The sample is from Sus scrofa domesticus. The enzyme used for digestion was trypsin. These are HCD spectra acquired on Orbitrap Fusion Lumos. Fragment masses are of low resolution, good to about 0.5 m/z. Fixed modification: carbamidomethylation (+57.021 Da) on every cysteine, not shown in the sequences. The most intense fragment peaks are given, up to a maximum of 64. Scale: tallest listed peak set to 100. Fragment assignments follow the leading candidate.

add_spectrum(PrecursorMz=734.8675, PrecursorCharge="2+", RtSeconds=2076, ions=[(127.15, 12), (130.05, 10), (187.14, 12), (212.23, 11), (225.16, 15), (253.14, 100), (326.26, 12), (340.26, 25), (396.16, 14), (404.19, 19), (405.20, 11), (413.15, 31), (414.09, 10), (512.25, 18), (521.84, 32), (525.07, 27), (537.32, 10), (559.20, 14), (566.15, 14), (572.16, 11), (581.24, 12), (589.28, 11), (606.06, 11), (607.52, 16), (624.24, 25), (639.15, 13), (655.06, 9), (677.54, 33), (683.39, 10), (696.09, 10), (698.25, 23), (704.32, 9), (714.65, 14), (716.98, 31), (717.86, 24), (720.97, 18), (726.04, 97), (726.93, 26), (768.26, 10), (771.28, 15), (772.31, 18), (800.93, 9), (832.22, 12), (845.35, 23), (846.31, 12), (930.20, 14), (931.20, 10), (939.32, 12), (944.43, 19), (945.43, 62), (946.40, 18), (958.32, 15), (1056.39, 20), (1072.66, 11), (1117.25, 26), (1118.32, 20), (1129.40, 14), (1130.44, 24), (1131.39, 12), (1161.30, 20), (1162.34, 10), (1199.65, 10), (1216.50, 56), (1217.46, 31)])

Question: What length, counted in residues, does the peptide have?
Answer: The peptide is 14 residues long.

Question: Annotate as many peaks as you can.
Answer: 413.15: y4; 512.25: y5; 698.25: y7; 845.35: y8; 944.43: y9; 1129.40: y11; 1216.50: y12; 677.54: y13^2; 253.14: b2; 525.07: b5; 624.24: b6; 771.28: b7; 1056.39: b10; 396.16: y4-NH3; 939.32: b9-H2O; 726.04: parent-H2O^2; 414.09: y4 M+1; 846.31: y8 M+1; 1217.46: y12 M+1

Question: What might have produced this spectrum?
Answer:
#1 DHSGQVFSVVSNGK(+8.01) [99%]

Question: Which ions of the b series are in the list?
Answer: b2, b5, b6, b7 and b10.